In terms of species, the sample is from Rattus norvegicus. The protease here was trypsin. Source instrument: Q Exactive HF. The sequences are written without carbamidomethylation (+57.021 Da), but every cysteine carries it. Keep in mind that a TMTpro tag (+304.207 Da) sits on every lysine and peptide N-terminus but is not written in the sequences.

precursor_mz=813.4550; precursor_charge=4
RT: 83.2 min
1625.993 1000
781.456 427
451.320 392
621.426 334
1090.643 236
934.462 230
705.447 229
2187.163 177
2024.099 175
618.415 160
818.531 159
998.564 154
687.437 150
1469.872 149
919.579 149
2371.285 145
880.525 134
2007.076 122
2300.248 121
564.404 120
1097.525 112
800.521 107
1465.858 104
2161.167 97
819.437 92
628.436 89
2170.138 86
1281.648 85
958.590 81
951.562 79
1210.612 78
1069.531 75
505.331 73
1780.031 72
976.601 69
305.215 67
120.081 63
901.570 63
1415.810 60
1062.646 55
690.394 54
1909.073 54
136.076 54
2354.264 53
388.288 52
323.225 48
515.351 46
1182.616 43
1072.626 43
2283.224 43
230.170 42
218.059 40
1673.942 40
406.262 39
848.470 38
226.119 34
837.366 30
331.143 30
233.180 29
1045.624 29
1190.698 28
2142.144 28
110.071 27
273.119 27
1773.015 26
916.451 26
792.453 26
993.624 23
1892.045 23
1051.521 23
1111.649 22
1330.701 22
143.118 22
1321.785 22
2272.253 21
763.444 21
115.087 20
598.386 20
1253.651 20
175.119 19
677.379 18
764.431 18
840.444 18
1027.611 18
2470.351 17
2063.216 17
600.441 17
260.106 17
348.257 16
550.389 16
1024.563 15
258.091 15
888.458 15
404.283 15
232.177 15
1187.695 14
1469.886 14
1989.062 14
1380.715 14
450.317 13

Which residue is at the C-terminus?
Lysine, symbol K.

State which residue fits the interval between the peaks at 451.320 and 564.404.
Taking the difference yields 113.084, in agreement with leucine or isoleucine (L/I), residue mass 113.084.

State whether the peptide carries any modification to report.
The answer is no.

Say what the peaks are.
451.320	y1 +K
564.404	y2 +L
621.426	y3 +G
781.456	y4 +C
880.525	y5 +V
951.562	y6 +A
2161.167	y13
406.262	b1 +T
505.331	b2 +V
618.415	b3 +L
705.447	b4 +S
818.531	b5 +L
919.579	b6 +T
976.601	b7 +G
1090.643	b8 +N
1187.695	b9 +P
1780.031	b11 +CK
1909.073	b12 +E
2024.099	b13 +D
2187.163	b14 +Y
2300.248	b15 +L
2371.285	b16 +A
2470.351	b17 +V
763.444	y4-18
764.431	y4-17
687.437	b4-18
800.521	b5-18
901.570	b6-18
958.590	b7-18
1072.626	b8-18
1330.701	b10-17
1892.045	b12-17
2007.076	b13-17
2170.138	b14-17
2283.224	b15-17
2354.264	b16-17
1062.646	a8
2272.253	a15
218.059	internal CG
258.091	internal PC
260.106	internal VC
273.119	internal TGN
331.143	internal AVC
677.379	internal KED
690.394	internal PCK
819.437	internal PCKE
840.444	internal KEDY
934.462	internal PCKED
1097.525	internal PCKEDY
136.076	Imm-Y
305.215	cleaved tag

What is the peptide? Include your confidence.
TVLSLTGNPCKEDYLAVCGLK
Certainty: 99%

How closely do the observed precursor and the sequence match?
Computed m/z 813.4553, giving -0.4 ppm error.

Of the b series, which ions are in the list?
b1, b2, b3, b4, b5, b6, b7, b8, b9, b11, b12, b13, b14, b15, b16 and b17.

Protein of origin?
E3 ubiquitin-protein ligase UBR4 (Ubr4, Q2TL32), residues 1953 to 1973; the same sequence is also encoded elsewhere (other genes: 1).